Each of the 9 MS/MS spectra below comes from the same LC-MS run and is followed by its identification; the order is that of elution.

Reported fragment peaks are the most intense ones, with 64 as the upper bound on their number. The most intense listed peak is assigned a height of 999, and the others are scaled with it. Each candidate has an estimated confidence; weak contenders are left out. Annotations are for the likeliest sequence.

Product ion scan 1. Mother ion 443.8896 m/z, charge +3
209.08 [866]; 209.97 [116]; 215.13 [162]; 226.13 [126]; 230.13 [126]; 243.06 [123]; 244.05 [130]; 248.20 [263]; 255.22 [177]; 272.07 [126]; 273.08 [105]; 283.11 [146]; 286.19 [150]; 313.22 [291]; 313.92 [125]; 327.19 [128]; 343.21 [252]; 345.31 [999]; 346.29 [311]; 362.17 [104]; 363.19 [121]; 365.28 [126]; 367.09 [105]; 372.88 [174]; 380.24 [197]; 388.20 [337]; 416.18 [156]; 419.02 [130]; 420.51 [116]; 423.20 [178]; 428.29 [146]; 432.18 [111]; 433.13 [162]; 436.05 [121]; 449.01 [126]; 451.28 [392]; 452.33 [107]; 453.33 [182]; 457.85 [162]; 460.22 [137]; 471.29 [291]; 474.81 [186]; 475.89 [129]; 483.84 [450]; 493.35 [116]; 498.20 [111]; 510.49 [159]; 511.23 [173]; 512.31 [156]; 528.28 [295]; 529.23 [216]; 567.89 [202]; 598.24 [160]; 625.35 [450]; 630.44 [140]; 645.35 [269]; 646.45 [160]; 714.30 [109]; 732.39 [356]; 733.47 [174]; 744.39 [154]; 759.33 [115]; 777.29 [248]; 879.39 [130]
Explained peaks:
mz,ion
345.31,y3
209.08,b2
451.28,b6
732.39,y7
645.35,y6
248.20,y2
343.21,b8^2+
380.24,b5
423.20,a6
733.47,y7 M+1
598.24,b7
460.22,y4
879.39,y8
327.19,y3-H2O
226.13,b6^2+
436.05,b10^2+
493.35,b11^2+
452.33,b6 M+1
362.17,b5-H2O
First choice: AHGGGAFSGKDPTK
P(correct): 0.99
Modified residues: none | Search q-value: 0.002 | Precursor neutral mass: 1328.647 Da

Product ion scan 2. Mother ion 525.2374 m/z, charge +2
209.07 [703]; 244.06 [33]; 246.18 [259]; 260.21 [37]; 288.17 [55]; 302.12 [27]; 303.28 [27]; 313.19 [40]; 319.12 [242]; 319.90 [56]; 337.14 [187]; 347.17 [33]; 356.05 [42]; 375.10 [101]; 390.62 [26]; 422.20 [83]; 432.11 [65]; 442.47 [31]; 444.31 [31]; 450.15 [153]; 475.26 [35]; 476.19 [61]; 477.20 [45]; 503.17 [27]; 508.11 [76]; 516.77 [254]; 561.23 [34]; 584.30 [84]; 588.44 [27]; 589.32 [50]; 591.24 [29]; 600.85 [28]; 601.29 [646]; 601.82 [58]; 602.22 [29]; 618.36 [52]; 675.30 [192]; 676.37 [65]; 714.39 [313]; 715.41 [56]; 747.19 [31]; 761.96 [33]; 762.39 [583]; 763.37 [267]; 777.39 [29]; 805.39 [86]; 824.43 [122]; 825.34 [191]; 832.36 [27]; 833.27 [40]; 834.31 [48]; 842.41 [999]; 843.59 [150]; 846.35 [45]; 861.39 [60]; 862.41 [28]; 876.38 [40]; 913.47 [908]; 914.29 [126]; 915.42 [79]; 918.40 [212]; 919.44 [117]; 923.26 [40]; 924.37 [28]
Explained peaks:
mz,ion
601.29,y6-NH3
762.39,y8
763.37,y8 M+1
246.18,y2
918.40,y10
675.30,y7
919.44,y10 M+1
375.10,b4
422.20,y9-H2O^2+
676.37,y7 M+1
861.39,y9
288.17,b3
260.21,a3
561.23,y5
347.17,a4
862.41,y9 M+1
First choice: MGVSGGEEGAR
P(correct): 0.99
Modified residues: none | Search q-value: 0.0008 | Precursor neutral mass: 1048.460 Da

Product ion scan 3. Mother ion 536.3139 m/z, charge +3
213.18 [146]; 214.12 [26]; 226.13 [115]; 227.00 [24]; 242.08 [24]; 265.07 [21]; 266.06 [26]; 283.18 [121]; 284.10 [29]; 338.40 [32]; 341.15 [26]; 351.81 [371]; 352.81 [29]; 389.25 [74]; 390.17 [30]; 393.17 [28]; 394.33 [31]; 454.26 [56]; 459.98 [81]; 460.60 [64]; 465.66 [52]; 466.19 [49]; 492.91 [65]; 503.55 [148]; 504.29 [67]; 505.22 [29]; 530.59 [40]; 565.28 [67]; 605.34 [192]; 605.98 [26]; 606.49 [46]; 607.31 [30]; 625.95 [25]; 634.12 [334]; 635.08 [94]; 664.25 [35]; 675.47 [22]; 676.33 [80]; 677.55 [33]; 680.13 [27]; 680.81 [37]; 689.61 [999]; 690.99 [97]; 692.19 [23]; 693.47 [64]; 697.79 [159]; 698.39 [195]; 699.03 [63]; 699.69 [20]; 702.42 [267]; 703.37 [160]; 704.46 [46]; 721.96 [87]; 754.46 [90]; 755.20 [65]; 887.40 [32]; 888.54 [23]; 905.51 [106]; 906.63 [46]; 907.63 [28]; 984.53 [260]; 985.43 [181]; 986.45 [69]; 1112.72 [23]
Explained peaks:
mz,ion
351.81,y6^2+ or b7-H2O^2+
634.12,y12^2+
702.42,y6
984.53,y9
698.39,y13^2+
985.43,y9 M+1
703.37,y6 M+1
503.55,y14^3+
213.18,b2
905.51,b9
754.46,y14^2+
504.29,y4
906.63,b9 M+1
887.40,y8
505.22,y4 M+1
341.15,b3
1112.72,y10
First choice: VIQGPKPGKPTDLTR
P(correct): 0.99
Modified residues: none | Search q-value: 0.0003 | Precursor neutral mass: 1605.920 Da

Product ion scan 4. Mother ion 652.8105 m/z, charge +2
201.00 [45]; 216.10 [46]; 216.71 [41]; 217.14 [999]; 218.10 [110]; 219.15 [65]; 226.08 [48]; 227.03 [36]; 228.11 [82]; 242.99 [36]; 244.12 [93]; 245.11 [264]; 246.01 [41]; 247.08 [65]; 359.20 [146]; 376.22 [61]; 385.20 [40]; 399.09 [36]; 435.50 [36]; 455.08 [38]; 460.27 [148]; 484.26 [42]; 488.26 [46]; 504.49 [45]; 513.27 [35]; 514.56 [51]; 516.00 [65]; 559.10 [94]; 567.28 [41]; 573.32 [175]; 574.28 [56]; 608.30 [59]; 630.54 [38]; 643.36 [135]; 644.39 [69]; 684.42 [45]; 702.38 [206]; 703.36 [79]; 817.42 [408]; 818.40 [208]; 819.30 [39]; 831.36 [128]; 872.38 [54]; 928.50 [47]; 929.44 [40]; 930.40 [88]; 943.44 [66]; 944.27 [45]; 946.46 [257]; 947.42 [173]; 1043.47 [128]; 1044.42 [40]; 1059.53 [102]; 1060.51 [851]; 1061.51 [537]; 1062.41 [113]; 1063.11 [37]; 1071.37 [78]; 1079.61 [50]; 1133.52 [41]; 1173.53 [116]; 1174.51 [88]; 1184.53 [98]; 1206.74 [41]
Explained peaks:
mz,ion
217.14,a2
1060.51,y9
1061.51,y9 M+1
817.42,y7
245.11,b2
946.46,y8
818.40,y7 M+1
702.38,y6
573.32,y5
947.42,y8 M+1
460.27,y4
359.20,b3
1043.47,y9-NH3
1173.53,y10
1174.51,y10 M+1
228.11,b2-NH3
703.36,y6 M+1
574.28,y5 M+1
928.50,y8-H2O
488.26,b4
684.42,y6-H2O
1044.42,y9-NH3 M+1
First choice: MLNEDELRDAV
P(correct): 0.99
Modified residues: none | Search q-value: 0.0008 | Precursor neutral mass: 1303.606 Da

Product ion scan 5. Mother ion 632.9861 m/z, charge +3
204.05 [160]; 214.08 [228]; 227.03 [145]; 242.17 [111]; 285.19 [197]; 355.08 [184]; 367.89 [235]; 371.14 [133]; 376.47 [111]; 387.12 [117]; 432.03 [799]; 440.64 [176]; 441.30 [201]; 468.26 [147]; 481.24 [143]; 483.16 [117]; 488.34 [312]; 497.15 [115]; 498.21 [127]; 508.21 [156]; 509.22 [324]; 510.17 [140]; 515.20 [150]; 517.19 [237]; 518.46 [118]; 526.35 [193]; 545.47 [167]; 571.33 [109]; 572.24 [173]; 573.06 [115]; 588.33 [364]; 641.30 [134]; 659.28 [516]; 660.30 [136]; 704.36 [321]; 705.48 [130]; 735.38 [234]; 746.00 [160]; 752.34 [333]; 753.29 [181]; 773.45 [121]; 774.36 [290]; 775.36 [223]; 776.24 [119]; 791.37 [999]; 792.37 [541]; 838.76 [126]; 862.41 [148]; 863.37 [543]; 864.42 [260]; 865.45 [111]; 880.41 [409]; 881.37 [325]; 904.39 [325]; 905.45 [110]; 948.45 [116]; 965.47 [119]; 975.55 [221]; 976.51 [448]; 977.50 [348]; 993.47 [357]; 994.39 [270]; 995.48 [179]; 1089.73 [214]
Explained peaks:
mz,ion
791.37,y8
863.37,b7-NH3
792.37,y8 M+1
880.41,b7
993.47,b8
752.34,b6
904.39,y9
509.22,y10^2+
704.36,y7
488.34,b8-H2O^2+
994.39,b8 M+1
864.42,b7-NH3 M+1
214.08,a2
526.35,b4
753.29,b6 M+1
440.64,b7^2+
204.05,y2
508.21,b4-H2O
862.41,b7-H2O
371.14,b3-H2O
705.48,y7 M+1
497.15,b8^2+
242.17,b2
905.45,y9 M+1
First choice: QLFHPEQLISGKEDAAN
P(correct): 0.99
Modified residues: none | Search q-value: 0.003 | Precursor neutral mass: 1895.936 Da

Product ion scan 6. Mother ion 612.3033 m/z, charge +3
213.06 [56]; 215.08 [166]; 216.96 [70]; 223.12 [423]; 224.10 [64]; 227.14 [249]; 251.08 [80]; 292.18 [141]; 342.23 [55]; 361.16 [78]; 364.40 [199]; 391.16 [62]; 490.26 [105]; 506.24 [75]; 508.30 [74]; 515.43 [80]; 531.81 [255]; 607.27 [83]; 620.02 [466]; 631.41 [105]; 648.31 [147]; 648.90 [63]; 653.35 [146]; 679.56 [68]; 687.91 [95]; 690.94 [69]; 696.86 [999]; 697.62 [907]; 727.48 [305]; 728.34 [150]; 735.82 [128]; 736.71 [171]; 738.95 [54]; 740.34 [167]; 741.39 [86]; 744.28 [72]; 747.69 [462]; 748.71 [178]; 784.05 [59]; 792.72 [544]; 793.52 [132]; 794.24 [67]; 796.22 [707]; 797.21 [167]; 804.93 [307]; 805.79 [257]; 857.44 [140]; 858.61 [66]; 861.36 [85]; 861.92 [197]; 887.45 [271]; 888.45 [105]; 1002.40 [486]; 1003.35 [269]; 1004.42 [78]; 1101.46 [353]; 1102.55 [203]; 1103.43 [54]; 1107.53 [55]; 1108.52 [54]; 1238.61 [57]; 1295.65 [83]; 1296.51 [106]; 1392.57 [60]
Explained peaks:
mz,ion
696.86,y12^2+
1002.40,y8
620.02,y10^2+
747.69,y13^2+
1101.46,y9
804.93,y14^2+
887.45,y7
1003.35,y8 M+1
227.14,b2
1102.55,y9 M+1
740.34,y6
648.31,y11^2+
653.35,y5
888.45,y7 M+1
490.26,y4
687.91,y12-H2O^2+
741.39,y6 M+1
861.36,y15^2+
1295.65,y11
361.16,y3
1392.57,y12
1238.61,y10
342.23,b3
First choice: LIDTPGHVDFSYEVSR
P(correct): 0.99
Modified residues: none | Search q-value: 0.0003 | Precursor neutral mass: 1833.888 Da

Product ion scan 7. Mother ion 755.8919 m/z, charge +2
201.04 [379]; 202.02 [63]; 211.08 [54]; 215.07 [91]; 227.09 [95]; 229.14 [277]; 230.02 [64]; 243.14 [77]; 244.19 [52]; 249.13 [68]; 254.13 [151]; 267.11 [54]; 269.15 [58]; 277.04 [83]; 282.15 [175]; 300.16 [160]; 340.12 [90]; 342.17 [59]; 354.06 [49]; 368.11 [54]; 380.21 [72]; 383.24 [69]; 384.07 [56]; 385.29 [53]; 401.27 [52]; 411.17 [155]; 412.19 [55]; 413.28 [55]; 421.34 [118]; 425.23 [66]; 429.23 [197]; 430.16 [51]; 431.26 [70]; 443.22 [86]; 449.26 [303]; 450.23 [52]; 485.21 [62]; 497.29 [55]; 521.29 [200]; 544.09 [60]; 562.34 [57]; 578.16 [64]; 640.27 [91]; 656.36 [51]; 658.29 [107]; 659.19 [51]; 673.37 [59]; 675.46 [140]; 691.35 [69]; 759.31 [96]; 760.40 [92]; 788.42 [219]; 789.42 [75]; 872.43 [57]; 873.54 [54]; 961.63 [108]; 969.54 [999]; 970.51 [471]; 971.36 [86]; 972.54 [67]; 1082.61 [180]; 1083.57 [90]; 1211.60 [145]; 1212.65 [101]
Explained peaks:
mz,ion
969.54,y8
970.51,y8 M+1
201.04,b2
521.29,y4
429.23,b4
1082.61,y9
282.15,b3-H2O
300.16,b3
411.17,b4-H2O
1211.60,y10
658.29,y5
1212.65,y10 M+1
759.31,y6
640.27,y5-H2O
1083.57,y9 M+1
380.21,y6^2+
691.35,y12^2+
485.21,y8^2+
872.43,y7
401.27,a4
659.19,y5 M+1
430.16,b4 M+1
First choice: EAVELPLTHPELY
P(correct): 0.99
Modified residues: none | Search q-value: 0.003 | Precursor neutral mass: 1509.769 Da

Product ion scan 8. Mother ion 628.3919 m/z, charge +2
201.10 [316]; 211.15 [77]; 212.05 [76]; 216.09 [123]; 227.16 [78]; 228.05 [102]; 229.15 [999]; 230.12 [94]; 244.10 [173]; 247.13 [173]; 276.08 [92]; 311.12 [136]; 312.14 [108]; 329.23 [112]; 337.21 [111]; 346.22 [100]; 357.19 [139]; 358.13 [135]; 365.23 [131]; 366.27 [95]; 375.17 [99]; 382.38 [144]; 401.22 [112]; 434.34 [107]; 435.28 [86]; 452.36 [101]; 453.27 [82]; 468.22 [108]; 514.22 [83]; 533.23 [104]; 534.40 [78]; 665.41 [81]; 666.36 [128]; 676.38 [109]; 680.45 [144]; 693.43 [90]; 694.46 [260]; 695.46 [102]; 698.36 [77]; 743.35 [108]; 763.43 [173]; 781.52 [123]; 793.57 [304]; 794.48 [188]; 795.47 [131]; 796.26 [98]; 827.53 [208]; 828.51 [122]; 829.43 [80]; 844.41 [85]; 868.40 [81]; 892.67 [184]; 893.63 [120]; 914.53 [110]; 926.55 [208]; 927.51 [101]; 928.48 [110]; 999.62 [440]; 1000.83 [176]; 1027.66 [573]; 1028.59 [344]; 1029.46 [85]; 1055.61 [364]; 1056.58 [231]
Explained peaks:
mz,ion
229.15,y2
1027.66,b9
999.62,a9
1055.61,y9
1028.59,b9 M+1
201.10,b2
793.57,y7
694.46,y6
1056.58,y9 M+1
794.48,y7 M+1
892.67,y8
893.63,y8 M+1
914.53,b8
695.46,y6 M+1
346.22,b3-H2O
211.15,y2-H2O
First choice: VTYVVRPVLPL
P(correct): 0.99
Modified residues: none | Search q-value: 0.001 | Precursor neutral mass: 1254.769 Da

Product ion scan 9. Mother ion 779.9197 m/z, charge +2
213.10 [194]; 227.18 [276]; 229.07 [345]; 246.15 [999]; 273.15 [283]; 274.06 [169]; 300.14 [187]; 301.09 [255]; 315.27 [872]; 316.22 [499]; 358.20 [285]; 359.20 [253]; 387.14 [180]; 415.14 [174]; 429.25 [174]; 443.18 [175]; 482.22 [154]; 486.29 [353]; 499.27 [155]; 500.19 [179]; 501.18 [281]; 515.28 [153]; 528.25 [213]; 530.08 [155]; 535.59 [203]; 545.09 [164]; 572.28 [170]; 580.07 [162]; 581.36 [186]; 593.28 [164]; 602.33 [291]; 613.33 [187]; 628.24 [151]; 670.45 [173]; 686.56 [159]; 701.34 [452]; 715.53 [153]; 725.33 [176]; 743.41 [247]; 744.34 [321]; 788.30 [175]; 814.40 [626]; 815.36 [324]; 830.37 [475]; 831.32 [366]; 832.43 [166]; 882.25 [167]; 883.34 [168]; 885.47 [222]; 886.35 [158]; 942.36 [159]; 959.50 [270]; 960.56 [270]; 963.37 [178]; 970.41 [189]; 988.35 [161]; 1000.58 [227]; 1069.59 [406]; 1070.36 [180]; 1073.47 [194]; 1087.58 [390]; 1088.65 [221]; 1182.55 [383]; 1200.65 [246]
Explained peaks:
mz,ion
246.15,y2
814.40,b9
701.34,b8
1069.59,b12-H2O
1087.58,b12
1182.55,b13-H2O
486.29,b5
815.36,b9 M+1
602.33,a7
359.20,y3
1200.65,b13
1000.58,b11
885.47,b10
1088.65,b12 M+1
1073.47,y11
213.10,b2
300.14,b3
886.35,b10 M+1
First choice: VLSGESGAIADSLILN
P(correct): 0.99
Modified residues: none | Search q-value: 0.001 | Precursor neutral mass: 1557.825 Da

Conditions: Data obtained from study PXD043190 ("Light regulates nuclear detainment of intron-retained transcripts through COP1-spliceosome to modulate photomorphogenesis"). Source species: Arabidopsis thaliana. Proteins were cut into peptides with trypsin. Acquisition details: instrument Orbitrap Fusion, fragmentation HCD. Fragment m/z values are accurate only to about 0.5.